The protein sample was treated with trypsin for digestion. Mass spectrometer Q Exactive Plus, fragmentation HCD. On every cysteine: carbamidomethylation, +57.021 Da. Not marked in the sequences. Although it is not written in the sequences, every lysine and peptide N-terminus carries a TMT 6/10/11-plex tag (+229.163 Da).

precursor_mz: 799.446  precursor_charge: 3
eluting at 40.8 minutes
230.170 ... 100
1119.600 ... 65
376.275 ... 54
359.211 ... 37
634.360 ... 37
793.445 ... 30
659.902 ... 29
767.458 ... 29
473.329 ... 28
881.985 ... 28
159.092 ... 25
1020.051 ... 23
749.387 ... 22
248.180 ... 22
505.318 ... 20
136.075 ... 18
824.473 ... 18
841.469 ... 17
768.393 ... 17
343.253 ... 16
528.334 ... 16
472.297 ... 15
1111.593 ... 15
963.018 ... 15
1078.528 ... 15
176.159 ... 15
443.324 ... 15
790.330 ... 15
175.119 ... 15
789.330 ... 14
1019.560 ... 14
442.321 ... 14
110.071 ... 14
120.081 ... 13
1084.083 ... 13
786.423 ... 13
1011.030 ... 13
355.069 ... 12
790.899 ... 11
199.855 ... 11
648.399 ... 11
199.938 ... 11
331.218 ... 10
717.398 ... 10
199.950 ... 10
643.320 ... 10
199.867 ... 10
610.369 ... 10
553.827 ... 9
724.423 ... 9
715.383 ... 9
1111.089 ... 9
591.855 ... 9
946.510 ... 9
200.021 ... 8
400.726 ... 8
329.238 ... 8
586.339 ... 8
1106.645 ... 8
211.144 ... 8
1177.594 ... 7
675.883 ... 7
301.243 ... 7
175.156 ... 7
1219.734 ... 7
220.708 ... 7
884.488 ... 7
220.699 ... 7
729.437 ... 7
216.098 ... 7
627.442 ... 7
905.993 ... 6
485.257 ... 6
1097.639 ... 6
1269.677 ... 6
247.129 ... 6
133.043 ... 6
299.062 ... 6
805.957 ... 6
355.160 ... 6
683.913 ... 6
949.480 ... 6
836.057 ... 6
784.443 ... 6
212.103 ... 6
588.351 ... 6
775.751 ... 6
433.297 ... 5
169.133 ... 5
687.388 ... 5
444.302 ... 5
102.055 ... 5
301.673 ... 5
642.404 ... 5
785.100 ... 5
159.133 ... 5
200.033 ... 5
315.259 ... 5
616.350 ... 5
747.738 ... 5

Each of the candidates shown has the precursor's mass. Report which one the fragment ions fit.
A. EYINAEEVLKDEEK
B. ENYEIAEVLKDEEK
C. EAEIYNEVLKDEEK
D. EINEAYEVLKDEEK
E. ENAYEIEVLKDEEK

Answer: D (EINEAYEVLKDEEK). Count the b and y ions that match: 19 for A, 19 for B, 19 for C, 27 for D and 19 for E.

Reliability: 99%
Fragment annotation: 230.170 cleaved tag, 376.275 y1, 359.211 b1, 634.360 y3, 793.445 parent-H2O^3+, 659.902 y7^2+, 881.985 b11^2+, 749.387 y4, 505.318 y2, 136.075 imm(Y), 824.473 b10^2+, 841.469 y10^2+, 472.297 b2, 963.018 y12^2+, 1078.528 b7, 1019.560 y13^2+, 786.423 b5, 1011.030 b13^2+, 331.218 a1, 610.369 y6^2+, 553.827 y5^2+, 724.423 y8^2+, 715.383 b4, 946.510 b12^2+, 586.339 b3, 1106.645 y5, 1177.594 b8, 1219.734 y6, 905.993 y11^2+, 805.957 y9^2+, 949.480 b6, 687.388 a4, 444.302 a2, 102.055 imm(E), 616.350 y3-H2O